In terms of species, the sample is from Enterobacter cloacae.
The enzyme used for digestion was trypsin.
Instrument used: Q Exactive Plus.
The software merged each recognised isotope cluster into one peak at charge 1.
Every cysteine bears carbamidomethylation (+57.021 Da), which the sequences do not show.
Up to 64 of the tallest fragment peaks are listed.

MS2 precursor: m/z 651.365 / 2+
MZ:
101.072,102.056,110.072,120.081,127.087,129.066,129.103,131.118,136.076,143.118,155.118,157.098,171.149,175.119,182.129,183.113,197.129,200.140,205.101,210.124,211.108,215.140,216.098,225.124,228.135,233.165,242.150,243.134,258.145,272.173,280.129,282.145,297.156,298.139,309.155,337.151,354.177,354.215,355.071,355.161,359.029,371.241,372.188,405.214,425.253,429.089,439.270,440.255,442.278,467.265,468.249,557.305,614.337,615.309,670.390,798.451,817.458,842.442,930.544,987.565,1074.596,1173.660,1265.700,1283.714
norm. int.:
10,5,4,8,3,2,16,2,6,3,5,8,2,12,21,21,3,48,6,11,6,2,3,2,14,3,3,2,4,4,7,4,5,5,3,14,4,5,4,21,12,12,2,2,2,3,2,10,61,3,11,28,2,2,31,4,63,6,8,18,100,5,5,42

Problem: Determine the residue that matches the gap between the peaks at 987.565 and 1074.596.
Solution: The match is serine (S): gap 87.031, residue mass 87.032.

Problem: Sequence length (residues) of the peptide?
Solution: 12 residues long.

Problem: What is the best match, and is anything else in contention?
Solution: QVSGLFLDAPVR [firm]

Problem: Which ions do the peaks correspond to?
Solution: y1+ = 175.119; y3+ = 371.241; y4+ = 442.278; y5+ = 557.305; y6+ = 670.390; y7+ = 817.458; y8+ = 930.544; y9+ = 987.565; y10+ = 1074.596; y11+ = 1173.660; b2+ = 228.135; b4+ = 372.188; y3-NH3+ = 354.215; y4-NH3+ = 425.253; b2-H2O+ = 210.124; b2-NH3+ = 211.108; b3-H2O+ = 297.156; b3-NH3+ = 298.139; b4-H2O+ = 354.177; b4-NH3+ = 355.161; b5-H2O+ = 467.265; b5-NH3+ = 468.249; b6-H2O+ = 614.337; b6-NH3+ = 615.309; b8-H2O+ = 842.442; a1+ = 101.072; a2+ = 200.140; int. PV = 197.129; int. SGL = 258.145; int. SGLF = 405.214; F immonium = 120.081